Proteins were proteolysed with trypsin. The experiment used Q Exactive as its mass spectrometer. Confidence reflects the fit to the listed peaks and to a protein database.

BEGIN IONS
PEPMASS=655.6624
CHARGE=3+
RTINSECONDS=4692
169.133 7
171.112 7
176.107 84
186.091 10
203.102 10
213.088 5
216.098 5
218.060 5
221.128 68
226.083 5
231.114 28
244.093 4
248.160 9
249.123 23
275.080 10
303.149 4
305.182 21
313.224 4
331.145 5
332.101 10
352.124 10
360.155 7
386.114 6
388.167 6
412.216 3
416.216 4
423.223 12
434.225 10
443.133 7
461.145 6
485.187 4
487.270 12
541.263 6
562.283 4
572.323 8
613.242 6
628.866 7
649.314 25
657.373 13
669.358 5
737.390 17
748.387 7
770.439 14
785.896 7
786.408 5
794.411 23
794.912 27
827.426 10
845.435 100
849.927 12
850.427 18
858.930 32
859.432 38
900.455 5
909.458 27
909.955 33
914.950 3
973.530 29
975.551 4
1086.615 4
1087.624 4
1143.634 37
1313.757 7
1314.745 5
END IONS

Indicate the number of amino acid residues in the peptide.
18 residues in total.

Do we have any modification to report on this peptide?
Yes, the peptide bears carbamidomethylation on C5.

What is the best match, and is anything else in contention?
* FTENC[Carbamidomethyl]GIGIKPVSQEGTK - 0.99

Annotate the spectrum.
248.16: y_2; 305.18: y_3; 434.23: y_4; 562.28: y_5; 649.31: y_6; 748.39: y_7; 845.44: y_8; 423.22: y_8(2+); 973.53: y_9; 487.27: y_9(2+); 1086.62: y_10; 1143.63: y_11; 572.32: y_11(2+); 628.87: y_12(2+); 657.37: y_13(2+); 737.39: y_14(2+); 794.41: y_15(2+); 858.93: y_16(2+); 909.46: y_17(2+); 249.12: b_2; 416.22: y_4-18; 827.43: y_8-18; 785.90: y_15-17(2+); 849.93: y_16-18(2+); 850.43: y_16-17(2+); 900.46: y_17-18(2+); 231.11: b_2-18; 360.16: b_3-18; 221.13: a_2; 171.11: int. GI; 216.10: int. SQ; 218.06: int. C[Carbamidomethyl]G; 226.08: int. EN-18; 244.09: int. EN; 275.08: int. NC[Carbamidomethyl]; 331.15: int. C[Carbamidomethyl]GI; 332.10: int. NC[Carbamidomethyl]G; 388.17: int. C[Carbamidomethyl]GIG; 412.22: int. PVSQ; 461.15: int. ENC[Carbamidomethyl]G; 541.26: int. PVSQE; 794.91: y_15(2+) isotope; 859.43: y_16(2+) isotope; 909.96: y_17(2+) isotope; 1087.62: y_10 isotope

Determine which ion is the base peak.
mz=845.435; ion=y_8; description=the last 8 residues (PVSQEGTK), charge 1+

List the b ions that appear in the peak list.
b2.

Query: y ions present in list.
y2, y3, y4, y5, y6, y7, y8, y9, y10, y11, y12, y13, y14, y15, y16 and y17.

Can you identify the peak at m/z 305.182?
m/z 305.182: y_3, the last 3 residues (GTK), charge 1+.